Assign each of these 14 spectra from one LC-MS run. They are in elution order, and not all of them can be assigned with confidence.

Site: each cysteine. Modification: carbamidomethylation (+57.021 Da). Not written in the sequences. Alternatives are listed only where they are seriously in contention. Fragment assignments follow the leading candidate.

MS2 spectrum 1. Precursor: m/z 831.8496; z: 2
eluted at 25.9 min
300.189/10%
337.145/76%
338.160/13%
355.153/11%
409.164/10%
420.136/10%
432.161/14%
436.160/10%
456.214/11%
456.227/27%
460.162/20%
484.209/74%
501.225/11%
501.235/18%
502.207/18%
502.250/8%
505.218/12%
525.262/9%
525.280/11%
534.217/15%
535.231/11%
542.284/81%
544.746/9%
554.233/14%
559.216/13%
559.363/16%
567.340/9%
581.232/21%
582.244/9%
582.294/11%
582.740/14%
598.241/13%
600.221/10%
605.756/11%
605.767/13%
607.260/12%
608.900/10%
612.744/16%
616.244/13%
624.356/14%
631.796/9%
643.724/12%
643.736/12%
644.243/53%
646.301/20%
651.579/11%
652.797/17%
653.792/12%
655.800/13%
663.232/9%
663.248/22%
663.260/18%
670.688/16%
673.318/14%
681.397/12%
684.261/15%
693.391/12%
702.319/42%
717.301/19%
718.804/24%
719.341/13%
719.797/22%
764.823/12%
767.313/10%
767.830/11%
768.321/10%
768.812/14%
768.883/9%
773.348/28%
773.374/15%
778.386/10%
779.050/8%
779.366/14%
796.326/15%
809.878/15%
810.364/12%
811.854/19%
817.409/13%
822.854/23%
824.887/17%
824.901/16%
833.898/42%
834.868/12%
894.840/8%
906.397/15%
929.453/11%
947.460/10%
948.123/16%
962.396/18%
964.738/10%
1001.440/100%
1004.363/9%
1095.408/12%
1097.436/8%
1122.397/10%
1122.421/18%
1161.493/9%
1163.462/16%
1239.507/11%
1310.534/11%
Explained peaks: {"542.284": "y5", "702.319": "y6", "773.348": "y7", "1001.440": "y9", "501.235": "y9^2", "1161.493": "y10", "581.232": "y10^2", "718.804": "y12^2", "355.153": "b3", "525.262": "y5-NH3", "337.145": "b3-H2O", "484.209": "b4-H2O", "644.243": "b5-H2O", "822.854": "p-H2O^2", "436.160": "internal QFC", "460.162": "internal CPMA"}
Possible sequences:
  EPQFCPMACPPNSK [0.90]
Calculated monoisotopic mass: 1661.7000 Da

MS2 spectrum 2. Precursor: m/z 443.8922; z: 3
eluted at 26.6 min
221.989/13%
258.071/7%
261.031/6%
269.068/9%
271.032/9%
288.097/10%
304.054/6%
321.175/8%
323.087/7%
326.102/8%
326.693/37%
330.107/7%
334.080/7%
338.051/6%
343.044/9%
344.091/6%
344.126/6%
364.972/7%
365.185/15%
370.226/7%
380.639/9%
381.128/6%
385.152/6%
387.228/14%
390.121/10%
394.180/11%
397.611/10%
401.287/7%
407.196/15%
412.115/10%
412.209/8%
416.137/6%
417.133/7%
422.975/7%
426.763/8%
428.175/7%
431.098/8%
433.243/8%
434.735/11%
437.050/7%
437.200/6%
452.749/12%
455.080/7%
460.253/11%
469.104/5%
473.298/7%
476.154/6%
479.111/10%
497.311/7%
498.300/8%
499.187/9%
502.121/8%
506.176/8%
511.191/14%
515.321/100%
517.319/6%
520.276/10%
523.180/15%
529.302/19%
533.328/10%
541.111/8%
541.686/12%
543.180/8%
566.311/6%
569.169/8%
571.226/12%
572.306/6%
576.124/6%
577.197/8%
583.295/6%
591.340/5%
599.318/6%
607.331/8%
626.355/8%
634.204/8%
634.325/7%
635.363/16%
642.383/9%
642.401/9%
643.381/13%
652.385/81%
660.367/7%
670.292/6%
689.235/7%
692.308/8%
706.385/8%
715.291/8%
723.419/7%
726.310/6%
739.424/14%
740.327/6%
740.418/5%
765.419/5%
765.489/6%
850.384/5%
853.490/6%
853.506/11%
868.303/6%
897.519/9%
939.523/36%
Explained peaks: {"401.287": "y3", "515.321": "y4", "652.385": "y5", "326.693": "y5^2", "426.763": "y7^2", "939.523": "y8", "497.311": "y4-H2O", "498.300": "y4-NH3", "635.363": "y5-NH3"}
Possible sequences:
  MQMSSLHNIIR [0.99]
Calculated monoisotopic mass: 1328.6693 Da

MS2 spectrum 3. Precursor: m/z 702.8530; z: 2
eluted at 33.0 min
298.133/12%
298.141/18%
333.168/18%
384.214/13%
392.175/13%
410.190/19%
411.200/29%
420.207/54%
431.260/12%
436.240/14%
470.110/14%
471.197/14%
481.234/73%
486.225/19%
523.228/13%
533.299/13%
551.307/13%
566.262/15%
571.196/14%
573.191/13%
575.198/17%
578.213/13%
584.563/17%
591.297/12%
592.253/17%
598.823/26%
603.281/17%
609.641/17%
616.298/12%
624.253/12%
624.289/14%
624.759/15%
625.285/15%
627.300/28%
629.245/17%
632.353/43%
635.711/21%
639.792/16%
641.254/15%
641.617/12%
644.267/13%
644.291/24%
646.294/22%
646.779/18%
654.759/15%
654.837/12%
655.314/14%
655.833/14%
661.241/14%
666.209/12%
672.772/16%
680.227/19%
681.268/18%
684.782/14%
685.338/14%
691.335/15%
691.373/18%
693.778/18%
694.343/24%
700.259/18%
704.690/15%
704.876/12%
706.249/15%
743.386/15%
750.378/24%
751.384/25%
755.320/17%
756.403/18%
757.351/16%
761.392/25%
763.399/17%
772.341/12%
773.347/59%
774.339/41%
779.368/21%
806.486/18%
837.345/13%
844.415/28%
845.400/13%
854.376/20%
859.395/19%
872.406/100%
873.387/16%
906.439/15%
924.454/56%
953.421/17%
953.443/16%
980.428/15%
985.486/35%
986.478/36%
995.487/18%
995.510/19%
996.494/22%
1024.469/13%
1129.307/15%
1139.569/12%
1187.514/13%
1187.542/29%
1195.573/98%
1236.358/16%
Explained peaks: {"333.168": "y3", "420.207": "y4", "632.353": "y6", "761.392": "y7", "924.454": "y8", "995.487": "y9", "410.190": "b4", "481.234": "b5", "644.291": "b6", "773.347": "b7", "872.406": "b8", "985.486": "b9", "1187.542": "b11", "743.386": "y7-H2O", "906.439": "y8-H2O", "755.320": "b7-H2O", "616.298": "a6", "694.343": "p-NH3^2", "392.175": "internal YEV", "996.494": "y9 iso1"}
Possible sequences:
  (pyro)-QVAQAYEVLSDAK [0.90]
Calculated monoisotopic mass: 1403.6933 Da

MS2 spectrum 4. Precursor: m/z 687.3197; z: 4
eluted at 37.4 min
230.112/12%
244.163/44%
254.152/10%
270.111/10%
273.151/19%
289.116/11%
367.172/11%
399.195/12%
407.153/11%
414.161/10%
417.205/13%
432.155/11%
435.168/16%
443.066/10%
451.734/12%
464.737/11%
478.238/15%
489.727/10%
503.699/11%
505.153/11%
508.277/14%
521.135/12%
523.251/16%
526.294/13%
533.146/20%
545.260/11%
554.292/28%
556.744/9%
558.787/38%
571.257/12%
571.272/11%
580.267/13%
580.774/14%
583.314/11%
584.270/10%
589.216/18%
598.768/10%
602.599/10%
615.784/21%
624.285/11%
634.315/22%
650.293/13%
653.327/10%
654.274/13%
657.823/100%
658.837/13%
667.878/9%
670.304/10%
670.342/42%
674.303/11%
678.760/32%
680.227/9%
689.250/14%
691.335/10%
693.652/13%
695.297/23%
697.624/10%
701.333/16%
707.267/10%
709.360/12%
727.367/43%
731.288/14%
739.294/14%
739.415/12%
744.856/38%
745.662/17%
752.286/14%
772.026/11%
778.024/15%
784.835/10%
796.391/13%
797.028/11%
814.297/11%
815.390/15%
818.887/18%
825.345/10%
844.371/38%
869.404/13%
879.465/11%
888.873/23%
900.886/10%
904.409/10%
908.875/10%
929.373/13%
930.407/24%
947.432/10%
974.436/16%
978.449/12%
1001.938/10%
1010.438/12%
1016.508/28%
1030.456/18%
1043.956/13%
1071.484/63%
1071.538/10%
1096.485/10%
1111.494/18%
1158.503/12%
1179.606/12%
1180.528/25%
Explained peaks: {"244.163": "y2", "879.465": "y7", "1016.508": "y8", "657.823": "y12^2", "701.333": "y13^2", "744.856": "y14^2", "584.270": "y16^3", "904.409": "y17^2", "1010.438": "y19^2", "289.116": "b4", "417.205": "b5", "571.272": "b7", "670.342": "b8", "727.367": "b9", "1111.494": "b13", "1001.938": "y19-NH3^2", "1030.456": "y20-NH3^2", "399.195": "b5-H2O", "653.327": "b8-NH3", "709.360": "b9-H2O", "978.449": "b12-H2O", "489.727": "b12-H2O^2", "784.835": "b18-H2O^2", "407.153": "internal GDFS"}
Possible sequences:
  GSSGKPGVGPDGDFSSPGSGHYMLLDPK [0.99]
Calculated monoisotopic mass: 2745.2704 Da

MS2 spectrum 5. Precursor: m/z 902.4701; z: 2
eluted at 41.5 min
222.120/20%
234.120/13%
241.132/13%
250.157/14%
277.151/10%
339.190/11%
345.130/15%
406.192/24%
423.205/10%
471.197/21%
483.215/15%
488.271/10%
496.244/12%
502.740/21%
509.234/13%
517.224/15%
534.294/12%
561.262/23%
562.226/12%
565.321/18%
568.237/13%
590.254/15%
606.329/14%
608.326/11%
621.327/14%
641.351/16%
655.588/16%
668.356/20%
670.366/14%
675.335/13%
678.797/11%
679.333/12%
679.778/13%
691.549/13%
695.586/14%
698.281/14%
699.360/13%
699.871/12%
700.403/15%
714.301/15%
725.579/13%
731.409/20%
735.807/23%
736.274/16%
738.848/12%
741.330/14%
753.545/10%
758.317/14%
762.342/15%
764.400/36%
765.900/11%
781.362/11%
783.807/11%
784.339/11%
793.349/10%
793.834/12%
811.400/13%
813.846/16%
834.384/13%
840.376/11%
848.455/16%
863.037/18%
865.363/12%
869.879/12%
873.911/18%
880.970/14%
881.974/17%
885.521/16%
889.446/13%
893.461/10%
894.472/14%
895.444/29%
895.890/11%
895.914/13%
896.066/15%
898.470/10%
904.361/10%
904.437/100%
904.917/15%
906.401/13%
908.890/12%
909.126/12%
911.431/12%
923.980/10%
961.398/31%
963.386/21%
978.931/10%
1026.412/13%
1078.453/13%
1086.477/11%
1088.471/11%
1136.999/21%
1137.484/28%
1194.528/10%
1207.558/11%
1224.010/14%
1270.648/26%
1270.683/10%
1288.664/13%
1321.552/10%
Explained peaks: {"488.271": "y4", "1270.648": "y11", "699.871": "y12^2", "764.400": "y13^2", "277.151": "b2", "406.192": "b3", "534.294": "b4", "893.461": "p-H2O^2"}
Possible sequences:
  IYEKPNSIEELAELR [0.60]
  another sequence or form [0.40]

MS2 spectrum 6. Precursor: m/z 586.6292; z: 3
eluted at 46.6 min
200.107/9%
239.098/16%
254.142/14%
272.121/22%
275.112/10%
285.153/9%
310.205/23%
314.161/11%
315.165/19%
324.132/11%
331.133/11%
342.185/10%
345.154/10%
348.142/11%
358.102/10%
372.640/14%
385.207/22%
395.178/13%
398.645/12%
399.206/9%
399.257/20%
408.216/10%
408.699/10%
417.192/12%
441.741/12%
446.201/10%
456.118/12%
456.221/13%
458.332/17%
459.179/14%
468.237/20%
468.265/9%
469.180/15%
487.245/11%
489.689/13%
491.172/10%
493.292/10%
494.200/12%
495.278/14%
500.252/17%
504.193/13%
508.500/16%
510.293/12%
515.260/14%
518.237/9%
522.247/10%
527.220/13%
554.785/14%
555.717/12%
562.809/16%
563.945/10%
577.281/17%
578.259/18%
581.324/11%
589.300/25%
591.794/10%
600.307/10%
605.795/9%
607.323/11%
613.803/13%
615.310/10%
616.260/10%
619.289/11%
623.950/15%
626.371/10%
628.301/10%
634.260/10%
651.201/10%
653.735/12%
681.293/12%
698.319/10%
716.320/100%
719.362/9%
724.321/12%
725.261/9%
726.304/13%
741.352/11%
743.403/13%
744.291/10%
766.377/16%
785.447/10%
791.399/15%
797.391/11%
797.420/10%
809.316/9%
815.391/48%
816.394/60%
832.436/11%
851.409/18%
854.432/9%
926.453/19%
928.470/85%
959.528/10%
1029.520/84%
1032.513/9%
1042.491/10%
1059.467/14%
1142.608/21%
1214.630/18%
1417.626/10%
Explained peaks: {"399.206": "y3", "200.107": "y3^2", "500.252": "y4", "716.320": "y6", "815.391": "y7", "928.470": "y8", "1029.520": "y9", "515.260": "y9^2", "1142.608": "y10", "607.323": "y11^2", "345.154": "b3", "616.260": "b6", "698.319": "y6-H2O", "797.391": "y7-H2O", "456.221": "y8-NH3^2", "562.809": "y10-H2O^2", "527.220": "b5-H2O", "272.121": "internal AEA", "385.207": "internal LAEA", "399.257": "internal AITL", "417.192": "internal VEST"}
Possible sequences:
  ACLAEAITLVESTHSR [0.99]
Calculated monoisotopic mass: 1756.8778 Da

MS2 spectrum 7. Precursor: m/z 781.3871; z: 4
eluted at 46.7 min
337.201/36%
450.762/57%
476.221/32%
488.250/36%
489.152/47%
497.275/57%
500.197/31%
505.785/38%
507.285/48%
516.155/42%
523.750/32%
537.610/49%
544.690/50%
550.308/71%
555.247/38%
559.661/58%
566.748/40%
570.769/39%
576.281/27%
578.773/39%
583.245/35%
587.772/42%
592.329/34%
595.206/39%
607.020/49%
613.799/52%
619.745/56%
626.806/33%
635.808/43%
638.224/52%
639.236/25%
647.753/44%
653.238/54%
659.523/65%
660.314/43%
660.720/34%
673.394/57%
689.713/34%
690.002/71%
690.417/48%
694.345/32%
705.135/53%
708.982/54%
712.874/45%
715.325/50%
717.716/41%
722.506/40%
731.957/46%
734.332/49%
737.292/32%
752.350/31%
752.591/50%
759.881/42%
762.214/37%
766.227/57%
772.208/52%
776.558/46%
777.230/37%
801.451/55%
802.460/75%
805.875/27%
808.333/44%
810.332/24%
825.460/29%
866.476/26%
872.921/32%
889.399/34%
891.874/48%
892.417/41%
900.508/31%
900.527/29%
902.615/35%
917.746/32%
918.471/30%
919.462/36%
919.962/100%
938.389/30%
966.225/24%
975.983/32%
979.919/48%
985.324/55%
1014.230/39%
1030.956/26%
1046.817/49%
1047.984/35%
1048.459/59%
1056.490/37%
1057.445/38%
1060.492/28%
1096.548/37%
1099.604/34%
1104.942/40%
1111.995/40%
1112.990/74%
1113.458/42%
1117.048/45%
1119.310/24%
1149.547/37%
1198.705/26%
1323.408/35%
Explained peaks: {"673.394": "y5", "337.201": "y5^2", "801.451": "y6", "900.527": "y7", "450.762": "y7^2", "1099.604": "y9", "550.308": "y9^2", "1198.705": "y10", "537.610": "y13^3", "918.471": "y15^2", "592.329": "b5", "523.750": "b9^2", "587.772": "b10^2", "1047.984": "b18^2", "1111.995": "b19^2", "476.221": "b4-NH3", "578.773": "b10-H2O^2", "635.808": "b11-NH3^2"}
Possible sequences:
  QLHNVPENNQIPQHCDVAQVQNWLLK [0.90]
Calculated monoisotopic mass: 3121.5516 Da

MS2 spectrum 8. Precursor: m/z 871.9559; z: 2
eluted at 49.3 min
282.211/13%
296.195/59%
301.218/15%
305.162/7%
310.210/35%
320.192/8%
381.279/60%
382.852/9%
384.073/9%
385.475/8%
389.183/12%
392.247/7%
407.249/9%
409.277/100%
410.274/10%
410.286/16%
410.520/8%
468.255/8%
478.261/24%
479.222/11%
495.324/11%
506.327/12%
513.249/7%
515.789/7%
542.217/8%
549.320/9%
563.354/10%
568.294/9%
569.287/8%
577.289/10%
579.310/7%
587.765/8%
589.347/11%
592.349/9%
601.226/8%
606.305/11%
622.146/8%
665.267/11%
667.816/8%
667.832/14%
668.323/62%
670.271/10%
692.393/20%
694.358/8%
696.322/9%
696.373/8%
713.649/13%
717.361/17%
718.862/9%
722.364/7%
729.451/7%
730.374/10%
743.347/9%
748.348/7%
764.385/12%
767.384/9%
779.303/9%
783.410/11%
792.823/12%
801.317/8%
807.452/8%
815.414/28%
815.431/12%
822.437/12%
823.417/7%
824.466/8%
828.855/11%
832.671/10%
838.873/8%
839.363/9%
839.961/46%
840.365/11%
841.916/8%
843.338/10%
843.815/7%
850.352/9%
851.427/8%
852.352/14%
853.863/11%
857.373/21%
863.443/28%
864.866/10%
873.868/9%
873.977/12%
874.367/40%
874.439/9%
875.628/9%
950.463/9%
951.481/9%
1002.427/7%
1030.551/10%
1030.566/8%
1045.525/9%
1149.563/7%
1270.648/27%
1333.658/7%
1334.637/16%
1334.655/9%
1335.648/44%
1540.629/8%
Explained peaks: {"478.261": "y4", "1334.655": "y12", "667.832": "y12^2", "717.361": "y13^2", "815.431": "y15^2", "310.210": "b3", "409.277": "b4", "506.327": "b5", "563.354": "b6", "692.393": "b7", "950.463": "b9", "729.451": "y7-CH4SO", "1270.648": "y12-CH4SO", "282.211": "a3", "839.961": "p-CH4SO^2", "863.443": "p-NH3^2"}
Possible sequences:
  LPVVPGEEETTILM(ox)AK [0.90]
Calculated monoisotopic mass: 1741.9172 Da

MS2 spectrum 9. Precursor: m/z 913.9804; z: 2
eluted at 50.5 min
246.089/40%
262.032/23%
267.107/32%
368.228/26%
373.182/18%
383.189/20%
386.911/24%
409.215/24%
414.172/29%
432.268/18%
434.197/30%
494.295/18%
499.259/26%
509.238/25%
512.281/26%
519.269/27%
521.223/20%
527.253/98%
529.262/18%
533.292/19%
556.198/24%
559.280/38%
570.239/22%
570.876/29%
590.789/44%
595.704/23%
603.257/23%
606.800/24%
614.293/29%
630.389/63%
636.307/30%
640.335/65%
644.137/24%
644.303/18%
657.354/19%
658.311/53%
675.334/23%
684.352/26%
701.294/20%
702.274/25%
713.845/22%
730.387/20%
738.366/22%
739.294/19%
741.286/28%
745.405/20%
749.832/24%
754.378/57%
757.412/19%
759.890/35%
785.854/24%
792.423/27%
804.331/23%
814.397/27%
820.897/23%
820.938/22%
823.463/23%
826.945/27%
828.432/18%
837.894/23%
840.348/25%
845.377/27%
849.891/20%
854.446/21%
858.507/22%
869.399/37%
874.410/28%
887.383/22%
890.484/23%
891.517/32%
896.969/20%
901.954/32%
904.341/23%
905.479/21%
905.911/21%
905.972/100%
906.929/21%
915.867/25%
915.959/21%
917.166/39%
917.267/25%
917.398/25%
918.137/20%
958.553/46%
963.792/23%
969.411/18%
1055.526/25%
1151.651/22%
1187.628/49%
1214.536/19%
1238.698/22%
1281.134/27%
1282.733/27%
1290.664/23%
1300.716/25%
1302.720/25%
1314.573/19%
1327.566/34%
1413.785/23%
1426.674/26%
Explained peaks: {"630.389": "y5", "958.553": "y8", "1187.628": "y10", "1300.716": "y11", "1413.785": "y12", "267.107": "b2", "414.172": "b3", "527.253": "b4", "640.335": "b5", "754.378": "b6", "869.399": "b7", "1426.674": "b12", "713.845": "b12^2", "509.238": "b4-H2O", "590.789": "b10-NH3^2", "499.259": "a4", "905.479": "p-NH3^2"}
Possible sequences:
  HEFILNDTLNQTIIR [0.99]
Calculated monoisotopic mass: 1825.9686 Da

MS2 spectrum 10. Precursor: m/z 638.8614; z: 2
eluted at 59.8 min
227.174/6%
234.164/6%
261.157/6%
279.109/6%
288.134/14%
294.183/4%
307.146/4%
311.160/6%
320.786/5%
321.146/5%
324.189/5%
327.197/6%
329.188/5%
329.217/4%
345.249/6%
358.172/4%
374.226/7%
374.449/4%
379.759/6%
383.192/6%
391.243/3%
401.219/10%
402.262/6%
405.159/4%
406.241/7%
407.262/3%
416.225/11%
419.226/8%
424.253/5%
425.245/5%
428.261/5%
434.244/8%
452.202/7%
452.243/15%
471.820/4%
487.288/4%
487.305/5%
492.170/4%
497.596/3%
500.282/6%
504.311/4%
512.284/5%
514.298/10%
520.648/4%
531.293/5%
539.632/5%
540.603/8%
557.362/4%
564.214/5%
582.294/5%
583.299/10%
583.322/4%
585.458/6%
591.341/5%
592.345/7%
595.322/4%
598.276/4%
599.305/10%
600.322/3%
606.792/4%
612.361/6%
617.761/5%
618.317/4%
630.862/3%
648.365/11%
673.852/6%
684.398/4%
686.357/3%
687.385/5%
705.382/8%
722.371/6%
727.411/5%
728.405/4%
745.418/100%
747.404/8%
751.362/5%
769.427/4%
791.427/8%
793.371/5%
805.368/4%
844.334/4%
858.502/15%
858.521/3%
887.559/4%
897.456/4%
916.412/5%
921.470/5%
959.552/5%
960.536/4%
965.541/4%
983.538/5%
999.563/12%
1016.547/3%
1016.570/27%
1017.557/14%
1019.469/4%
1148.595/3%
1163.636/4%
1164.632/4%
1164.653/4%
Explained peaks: {"407.262": "y3", "591.341": "y5", "648.365": "y6", "745.418": "y7", "858.502": "y8", "959.552": "y9", "1016.570": "y10", "1163.636": "y11", "261.157": "b2", "419.226": "b4", "727.411": "y7-H2O", "401.219": "b4-H2O", "514.298": "b5-H2O", "965.541": "b10-H2O", "452.243": "internal PGPSI", "1164.632": "y11 iso1"}
Possible sequences:
  IFGTIPGPSIFK [0.99]
Calculated monoisotopic mass: 1275.7227 Da

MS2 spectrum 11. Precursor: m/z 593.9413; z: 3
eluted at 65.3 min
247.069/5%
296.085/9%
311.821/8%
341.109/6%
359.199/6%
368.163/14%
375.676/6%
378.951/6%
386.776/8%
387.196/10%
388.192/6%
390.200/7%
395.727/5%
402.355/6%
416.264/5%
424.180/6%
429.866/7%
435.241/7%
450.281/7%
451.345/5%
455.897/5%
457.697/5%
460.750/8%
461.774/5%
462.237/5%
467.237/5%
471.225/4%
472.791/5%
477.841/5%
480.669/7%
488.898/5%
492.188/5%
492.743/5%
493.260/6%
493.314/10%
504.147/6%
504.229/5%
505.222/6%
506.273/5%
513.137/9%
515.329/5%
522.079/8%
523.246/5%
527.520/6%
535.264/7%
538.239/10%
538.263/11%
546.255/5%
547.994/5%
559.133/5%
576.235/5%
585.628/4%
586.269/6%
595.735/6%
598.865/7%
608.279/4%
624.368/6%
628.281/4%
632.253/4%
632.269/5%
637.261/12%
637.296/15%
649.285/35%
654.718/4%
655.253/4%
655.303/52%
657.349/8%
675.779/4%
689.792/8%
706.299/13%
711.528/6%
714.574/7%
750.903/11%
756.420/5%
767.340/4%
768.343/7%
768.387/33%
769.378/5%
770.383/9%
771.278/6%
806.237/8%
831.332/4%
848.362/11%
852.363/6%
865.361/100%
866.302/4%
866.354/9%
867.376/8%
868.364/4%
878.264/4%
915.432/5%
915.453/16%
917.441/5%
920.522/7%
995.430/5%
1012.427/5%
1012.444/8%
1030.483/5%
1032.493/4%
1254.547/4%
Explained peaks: {"655.303": "y5", "768.387": "y6", "915.453": "y7", "1030.483": "y8", "387.196": "b3", "649.285": "b5", "375.676": "b6^2", "865.361": "b7", "1012.444": "b8", "1254.547": "b10", "637.296": "y5-H2O", "632.269": "b5-NH3", "424.180": "b7-H2O^2", "359.199": "a3", "390.200": "internal FLE", "505.222": "internal DFLE"}
Possible sequences:
  RTEFDTDFLEFMTK [0.99]
Calculated monoisotopic mass: 1778.8185 Da

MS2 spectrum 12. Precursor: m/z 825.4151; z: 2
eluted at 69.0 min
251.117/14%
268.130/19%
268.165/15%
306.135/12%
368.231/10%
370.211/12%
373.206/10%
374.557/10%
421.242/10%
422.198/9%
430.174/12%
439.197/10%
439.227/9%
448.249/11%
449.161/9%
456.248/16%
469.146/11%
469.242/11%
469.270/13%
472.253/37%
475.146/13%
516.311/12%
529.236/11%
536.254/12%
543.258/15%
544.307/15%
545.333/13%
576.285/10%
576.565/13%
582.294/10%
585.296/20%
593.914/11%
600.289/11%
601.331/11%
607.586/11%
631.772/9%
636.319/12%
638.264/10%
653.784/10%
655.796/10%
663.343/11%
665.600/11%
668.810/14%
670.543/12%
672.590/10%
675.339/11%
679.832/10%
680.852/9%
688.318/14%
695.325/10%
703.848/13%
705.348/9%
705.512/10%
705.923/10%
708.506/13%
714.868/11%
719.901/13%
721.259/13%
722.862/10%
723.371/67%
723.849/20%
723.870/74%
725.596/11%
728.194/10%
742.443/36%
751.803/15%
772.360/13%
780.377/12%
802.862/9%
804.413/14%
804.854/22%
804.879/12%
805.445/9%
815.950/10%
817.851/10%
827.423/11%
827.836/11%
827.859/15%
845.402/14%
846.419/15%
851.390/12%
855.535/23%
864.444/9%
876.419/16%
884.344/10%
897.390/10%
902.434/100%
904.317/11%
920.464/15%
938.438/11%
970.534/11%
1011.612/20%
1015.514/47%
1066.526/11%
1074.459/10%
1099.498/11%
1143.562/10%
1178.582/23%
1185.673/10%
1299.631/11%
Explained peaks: {"585.296": "y4", "845.402": "y6", "902.434": "y7", "1015.514": "y8", "1178.582": "y9", "723.371": "y12^2", "472.253": "b5", "714.868": "y12-NH3^2", "268.165": "internal PGI", "439.197": "internal FYQ", "544.307": "internal PGIYI", "601.331": "internal PGIYIG", "723.870": "y12^2 iso1"}
Possible sequences:
  GFPGIYIGPYFYQK [0.90]
Calculated monoisotopic mass: 1648.8290 Da

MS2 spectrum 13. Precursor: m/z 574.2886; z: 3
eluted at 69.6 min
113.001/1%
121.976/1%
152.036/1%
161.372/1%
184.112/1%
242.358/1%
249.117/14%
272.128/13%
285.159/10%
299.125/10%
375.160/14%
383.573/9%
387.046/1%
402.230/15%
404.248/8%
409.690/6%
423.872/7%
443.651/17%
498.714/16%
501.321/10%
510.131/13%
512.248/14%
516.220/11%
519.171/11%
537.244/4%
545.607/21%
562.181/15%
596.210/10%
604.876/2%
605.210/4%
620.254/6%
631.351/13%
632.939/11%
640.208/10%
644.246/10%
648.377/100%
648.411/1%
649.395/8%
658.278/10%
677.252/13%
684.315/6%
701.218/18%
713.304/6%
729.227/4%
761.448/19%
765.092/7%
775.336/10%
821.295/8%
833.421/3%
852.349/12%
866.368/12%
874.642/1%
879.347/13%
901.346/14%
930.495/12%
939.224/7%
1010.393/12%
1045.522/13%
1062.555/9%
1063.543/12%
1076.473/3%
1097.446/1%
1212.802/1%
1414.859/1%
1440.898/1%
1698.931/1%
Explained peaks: {"501.321": "y4", "648.377": "y5", "1062.555": "y9", "285.159": "b3", "631.351": "y5-NH3", "930.495": "y8-NH3", "1045.522": "y9-NH3"}
Possible sequences:
  NVACTLDDALFVLNR [0.90]
Calculated monoisotopic mass: 1719.8614 Da

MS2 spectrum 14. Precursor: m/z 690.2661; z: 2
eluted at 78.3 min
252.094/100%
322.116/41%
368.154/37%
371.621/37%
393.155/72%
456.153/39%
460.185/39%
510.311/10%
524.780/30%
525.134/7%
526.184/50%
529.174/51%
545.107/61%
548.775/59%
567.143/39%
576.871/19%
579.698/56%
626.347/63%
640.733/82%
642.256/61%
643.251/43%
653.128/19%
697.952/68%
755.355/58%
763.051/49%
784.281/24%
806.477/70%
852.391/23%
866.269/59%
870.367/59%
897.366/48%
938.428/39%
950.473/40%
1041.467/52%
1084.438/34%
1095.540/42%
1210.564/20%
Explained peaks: {"755.355": "y6", "870.367": "y7"}
Possible sequences:
  HCPDDNM(ox)M(ox)SLK [0.60]
  another sequence or form [0.40]

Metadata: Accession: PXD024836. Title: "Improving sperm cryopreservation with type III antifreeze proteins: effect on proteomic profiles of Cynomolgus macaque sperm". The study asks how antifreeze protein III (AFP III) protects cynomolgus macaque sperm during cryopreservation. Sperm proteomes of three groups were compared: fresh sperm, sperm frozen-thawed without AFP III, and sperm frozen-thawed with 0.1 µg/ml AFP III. Sample conditions: organism: Macaca fascicularis; material: sperm. Enzyme: trypsin. MS instrument: timsTOF Pro.